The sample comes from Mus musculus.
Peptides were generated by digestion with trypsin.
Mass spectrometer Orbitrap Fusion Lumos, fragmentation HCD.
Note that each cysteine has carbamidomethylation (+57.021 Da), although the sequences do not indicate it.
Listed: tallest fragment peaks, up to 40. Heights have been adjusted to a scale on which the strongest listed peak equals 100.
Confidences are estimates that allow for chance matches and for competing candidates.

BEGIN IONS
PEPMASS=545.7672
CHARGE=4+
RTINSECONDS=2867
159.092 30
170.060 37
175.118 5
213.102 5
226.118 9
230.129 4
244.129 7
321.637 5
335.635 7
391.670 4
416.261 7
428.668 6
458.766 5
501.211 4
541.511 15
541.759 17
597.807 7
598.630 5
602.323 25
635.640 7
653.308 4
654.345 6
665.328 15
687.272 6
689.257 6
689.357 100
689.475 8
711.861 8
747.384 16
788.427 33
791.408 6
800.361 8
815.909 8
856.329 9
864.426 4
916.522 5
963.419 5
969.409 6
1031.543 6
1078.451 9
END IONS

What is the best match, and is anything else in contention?
WAEYHADIYDKVSGELQR
Confidence: 99%
Also possible: n/a

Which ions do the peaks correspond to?
159.092 is immonium W | 175.118 is y1 | 230.129 is a2 | 244.129 is internal DK | 416.261 is y3 | 458.766 is y8^2 | 501.211 is internal AEYH | 541.511 is parent-NH3^4 | 541.759 is parent-NH3^4+i | 597.807 is y10^2 | 598.630 is y15^3 | 602.323 is y5 | 654.345 is y11^2 | 665.328 is y17^3 | 689.357 is y6 | 711.861 is y12^2 | 747.384 is y13^2 | 788.427 is y7 | 815.909 is y14^2 | 916.522 is y8 | 1031.543 is y9

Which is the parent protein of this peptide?
14 kDa phosphohistidine phosphatase (Phpt1, Q9DAK9), residues 48 to 65.

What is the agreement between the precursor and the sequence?
The m/z calculates to 545.7656, so the error is +2.9 ppm.